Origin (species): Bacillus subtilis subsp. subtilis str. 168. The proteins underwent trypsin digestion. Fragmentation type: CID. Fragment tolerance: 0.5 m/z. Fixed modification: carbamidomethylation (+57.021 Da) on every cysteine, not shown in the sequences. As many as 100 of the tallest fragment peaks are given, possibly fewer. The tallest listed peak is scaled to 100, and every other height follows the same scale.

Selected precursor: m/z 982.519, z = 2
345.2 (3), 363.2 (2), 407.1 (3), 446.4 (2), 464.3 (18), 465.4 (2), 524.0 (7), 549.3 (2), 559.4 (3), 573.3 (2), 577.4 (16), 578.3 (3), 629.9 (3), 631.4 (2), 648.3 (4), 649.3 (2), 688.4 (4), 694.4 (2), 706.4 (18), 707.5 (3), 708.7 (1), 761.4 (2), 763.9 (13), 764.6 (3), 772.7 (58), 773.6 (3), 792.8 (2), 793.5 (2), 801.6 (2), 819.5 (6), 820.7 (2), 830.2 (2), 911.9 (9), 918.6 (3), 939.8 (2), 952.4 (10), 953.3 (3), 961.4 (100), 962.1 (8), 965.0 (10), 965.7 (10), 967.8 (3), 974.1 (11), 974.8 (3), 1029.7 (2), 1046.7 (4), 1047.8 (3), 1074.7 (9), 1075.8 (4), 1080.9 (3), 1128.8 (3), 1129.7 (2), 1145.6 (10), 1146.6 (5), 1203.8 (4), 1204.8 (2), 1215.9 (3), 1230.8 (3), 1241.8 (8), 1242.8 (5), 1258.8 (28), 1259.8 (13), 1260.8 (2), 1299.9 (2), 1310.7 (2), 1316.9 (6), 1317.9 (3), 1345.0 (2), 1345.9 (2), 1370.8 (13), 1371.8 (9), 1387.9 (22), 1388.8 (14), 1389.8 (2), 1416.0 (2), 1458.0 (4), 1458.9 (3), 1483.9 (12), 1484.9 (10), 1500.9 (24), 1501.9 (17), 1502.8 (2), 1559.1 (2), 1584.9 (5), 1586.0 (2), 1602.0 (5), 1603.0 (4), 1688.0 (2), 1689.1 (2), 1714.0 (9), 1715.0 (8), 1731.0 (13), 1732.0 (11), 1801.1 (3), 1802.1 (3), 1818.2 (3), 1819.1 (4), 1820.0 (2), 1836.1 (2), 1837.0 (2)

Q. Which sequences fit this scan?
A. (carb)-VYDQVLERVIEITESK
ID confidence: 90%
Other candidates: n/a

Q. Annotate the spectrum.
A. 345.2 -> y3-H2O, 363.2 -> y3, 464.3 -> y4, 465.4 -> y4 13C, 549.3 -> b4, 559.4 -> y5-H2O, 577.4 -> y5, 578.3 -> y5 13C, 631.4 -> b5-NH3, 648.3 -> b5, 649.3 -> b5 13C, 688.4 -> y6-H2O, 706.4 -> y6, 707.5 -> y6 13C, 761.4 -> b6, 772.7 -> y13(2+), 819.5 -> y7, 830.2 -> y14(2+), 911.9 -> y15(2+), 918.6 -> y8, 1046.7 -> b8, 1047.8 -> b8 13C, 1074.7 -> y9, 1075.8 -> y9 13C, 1128.8 -> b9-NH3, 1129.7 -> b9-NH3 13C, 1145.6 -> b9, 1146.6 -> b9 13C, 1203.8 -> y10, 1204.8 -> y10 13C, 1230.8 -> a10, 1241.8 -> b10-NH3, 1242.8 -> b10-NH3 13C, 1258.8 -> b10, 1259.8 -> b10 13C, 1316.9 -> y11, 1317.9 -> y11 13C, 1370.8 -> b11-NH3, 1371.8 -> b11-NH3 13C, 1387.9 -> b11, 1388.8 -> b11 13C, 1416.0 -> y12, 1483.9 -> b12-NH3, 1484.9 -> b12-NH3 13C, 1500.9 -> b12, 1501.9 -> b12 13C, 1584.9 -> b13-NH3, 1586.0 -> b13-NH3 13C, 1602.0 -> b13, 1603.0 -> b13 13C, 1714.0 -> b14-NH3, 1715.0 -> b14-NH3 13C, 1731.0 -> b14, 1732.0 -> b14 13C, 1801.1 -> b15-NH3, 1802.1 -> b15-NH3 13C, 1818.2 -> b15, 1819.1 -> b15 13C

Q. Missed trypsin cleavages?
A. Yes, 1; the enzyme did not cut after R8.